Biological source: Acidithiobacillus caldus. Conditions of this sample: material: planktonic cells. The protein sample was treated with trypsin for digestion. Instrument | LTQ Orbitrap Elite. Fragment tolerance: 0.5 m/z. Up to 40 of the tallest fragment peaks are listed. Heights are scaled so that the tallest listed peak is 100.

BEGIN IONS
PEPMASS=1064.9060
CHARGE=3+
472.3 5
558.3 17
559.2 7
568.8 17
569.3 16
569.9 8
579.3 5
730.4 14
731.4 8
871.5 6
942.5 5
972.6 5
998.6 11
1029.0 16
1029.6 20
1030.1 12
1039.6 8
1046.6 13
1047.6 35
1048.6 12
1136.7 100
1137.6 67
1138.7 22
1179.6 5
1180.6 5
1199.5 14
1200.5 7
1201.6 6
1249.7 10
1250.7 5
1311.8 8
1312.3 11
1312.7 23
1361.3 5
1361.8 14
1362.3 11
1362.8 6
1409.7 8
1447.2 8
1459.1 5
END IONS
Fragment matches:
| m/z | ion |
|---|---|
| 472.3 | b5 |
| 558.3 | y5 |
| 559.2 | y5 isotope |
| 568.8 | y11 2+ |
| 730.4 | y7 |
| 731.4 | y7 isotope |
| 942.5 | y9 |
| 972.6 | b18 2+ |
| 1029.0 | b19 2+ |
| 1039.6 | y10 |
| 1136.7 | y11 |
| 1137.6 | y11 isotope |
| 1179.6 | y22 2+ |
| 1199.5 | b11 |
| 1200.5 | b11 isotope |
| 1249.7 | y12 |
| 1250.7 | y12 isotope |
| 1311.8 | y24 2+ |
| 1361.3 | y25 2+ |
| 1409.7 | b13 |
| 1447.2 | b27 2+ |
First choice: SGDVIVTYNHIPIYSVGQLPPLVGDTRPGK [probable]
PTMs: none
Molecular formula: C145H230N38O43
Theoretical neutral mass: 3191.6979 Da
Precursor error: -0.5 ppm
Share of listed intensity explained: 58%
Cleavages seen: 12 of 29
Source protein: Probable periplasmic serine endoprotease DegP-like (BAE27_11610, A0A1E7YVL6)
Position in protein: 338-367
Organism: Acidithiobacillus caldus
Order not shown by the fragments: S1-I5, T7-Y8, N9-I11, P12-I13, Y14-Q18, L22-V23, G24-D25, T26-R27, P28-K30